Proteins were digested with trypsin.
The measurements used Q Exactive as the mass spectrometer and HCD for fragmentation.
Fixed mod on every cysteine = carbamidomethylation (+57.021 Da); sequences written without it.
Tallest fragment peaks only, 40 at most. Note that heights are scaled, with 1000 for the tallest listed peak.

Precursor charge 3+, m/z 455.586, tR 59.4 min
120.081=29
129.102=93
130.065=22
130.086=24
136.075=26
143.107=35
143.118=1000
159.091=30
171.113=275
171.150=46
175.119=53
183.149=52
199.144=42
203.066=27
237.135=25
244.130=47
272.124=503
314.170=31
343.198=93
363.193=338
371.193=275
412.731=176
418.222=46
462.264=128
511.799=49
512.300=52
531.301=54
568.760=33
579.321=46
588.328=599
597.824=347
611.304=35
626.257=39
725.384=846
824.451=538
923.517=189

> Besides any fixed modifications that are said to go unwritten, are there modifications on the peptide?
No modifications to list.

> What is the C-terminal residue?
Arginine (R)

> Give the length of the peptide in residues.
Length: 13 residues.

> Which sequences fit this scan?
AVGDVVVHGLGWR
Match probability: 0.99

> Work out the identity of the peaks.
143.118 [a2], 159.091 [W immonium], 171.113 [b2], 171.150 [internal VV-CO], 175.119 [y1], 199.144 [internal VV], 237.135 [internal VH], 272.124 [internal VGD], 314.170 [internal DVV], 363.193 [y6^2], 371.193 [internal VGDV], 412.731 [y7^2], 418.222 [y3], 462.264 [y8^2], 511.799 [y9^2], 512.300 [y9^2 13C], 531.301 [y4], 588.328 [y5], 597.824 [y11^2], 725.384 [y6], 824.451 [y7], 923.517 [y8]

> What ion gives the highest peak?
m/z 143.118 corresponds to a2, i.e. the first 2 residues (AV), charge 1+, minus CO.

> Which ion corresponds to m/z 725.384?
Assignment for m/z 725.384: y6, i.e. the last 6 residues (HGLGWR), charge 1+.

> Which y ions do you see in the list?
y1, y3, y4, y5, y6, y7, y8, y9 and y11.

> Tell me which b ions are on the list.
b2.